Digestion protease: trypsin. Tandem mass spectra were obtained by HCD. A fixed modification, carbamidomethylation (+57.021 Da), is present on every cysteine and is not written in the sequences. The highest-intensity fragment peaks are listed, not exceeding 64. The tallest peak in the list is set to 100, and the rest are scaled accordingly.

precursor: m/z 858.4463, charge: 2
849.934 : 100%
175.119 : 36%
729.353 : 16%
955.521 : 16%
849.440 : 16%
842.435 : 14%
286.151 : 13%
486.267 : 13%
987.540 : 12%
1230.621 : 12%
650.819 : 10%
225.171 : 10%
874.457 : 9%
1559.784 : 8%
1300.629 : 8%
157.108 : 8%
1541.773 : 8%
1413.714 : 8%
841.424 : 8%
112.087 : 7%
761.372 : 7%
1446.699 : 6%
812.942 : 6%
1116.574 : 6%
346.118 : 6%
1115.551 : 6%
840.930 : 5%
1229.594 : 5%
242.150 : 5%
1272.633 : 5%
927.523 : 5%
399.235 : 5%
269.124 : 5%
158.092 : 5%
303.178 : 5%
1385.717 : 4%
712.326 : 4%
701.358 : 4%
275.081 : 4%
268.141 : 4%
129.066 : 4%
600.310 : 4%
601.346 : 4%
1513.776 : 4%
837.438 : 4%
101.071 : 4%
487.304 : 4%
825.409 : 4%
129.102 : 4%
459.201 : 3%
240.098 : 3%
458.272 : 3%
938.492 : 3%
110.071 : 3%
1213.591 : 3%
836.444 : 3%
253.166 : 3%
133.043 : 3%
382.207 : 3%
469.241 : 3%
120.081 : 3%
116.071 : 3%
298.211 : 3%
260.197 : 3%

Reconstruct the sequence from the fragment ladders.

A neutral mass of 1714.878 Da follows from the precursor at m/z 858.4463 with charge 2+.

For the y series, read from the C-terminus and start from water plus a proton (19.018):
y1 175.119: +156.101 = R
y2 303.178: +128.059 = Q
y 601.346: +298.168 = an open gap
y 761.372: +160.026 = C(+57.02)
y 874.457: +113.085 = L/I
y 987.540: +113.083 = L/I
y 1116.574: +129.034 = E
y 1230.621: +114.047 = N
y 1446.699: +216.078 = a gap that fits D + T, or E + S (order open)
y 1559.784: +113.085 = L/I
Final y -> MH+: 156.10 = R

b series, N-terminal residue first, counted from a proton (1.007):
b 486.267: +485.260 = an open gap
b 600.310: +114.043 = N
b 729.353: +129.043 = E
b 842.435: +113.082 = L/I
b 955.521: +113.086 = L/I
b 1115.551: +160.030 = C(+57.02)
b 1229.594: +114.043 = N
b 1300.629: +71.035 = A
b 1413.714: +113.085 = L/I
b 1541.773: +128.059 = Q
Remaining mass between the last b ion and MH+ - H2O: 156.10 = R

Partial sequence: RL<gap 216.078>NELLCNALQR. Leu and Ile weigh the same, so both are written L.

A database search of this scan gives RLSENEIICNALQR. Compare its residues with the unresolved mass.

- SE: calculated 216.075, observed 216.078
Calculated mass 1714.878 Da; observed 1714.878 Da.

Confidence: 0.99
Identified fragments: 101.071: imm. Q | 112.087: imm. R-NH3 | 133.043: imm. C(cam) | 157.108: y1-H2O | 158.092: y1-NH3 | 175.119: y1 | 242.150: internal LQ | 253.166: b2-NH3 | 275.081: internal CN | 286.151: y2-NH3 | 303.178: y2 | 346.118: internal CNA | 399.235: y3-NH3 | 458.272: a4 | 459.201: internal ICNA | 469.241: b4-NH3 | 486.267: b4 | 600.310: b5 | 601.346: y5 | 650.819: b11++ | 701.358: a6 | 712.326: b6-NH3 | 729.353: b6 | 761.372: y6 | 825.409: b7-NH3 | 842.435: b7 | 849.440: parent-H2O++ | 849.934: parent-NH3++ | 874.457: y7 | 927.523: a8 | 938.492: b8-NH3 | 955.521: b8 | 987.540: y8 | 1115.551: b9 | 1116.574: y9 | 1213.591: y10-NH3 | 1229.594: b10 | 1230.621: y10 | 1272.633: a11 | 1300.629: b11 | 1385.717: a12 | 1413.714: b12 | 1446.699: y12 | 1513.776: a13 | 1541.773: b13 | 1559.784: y13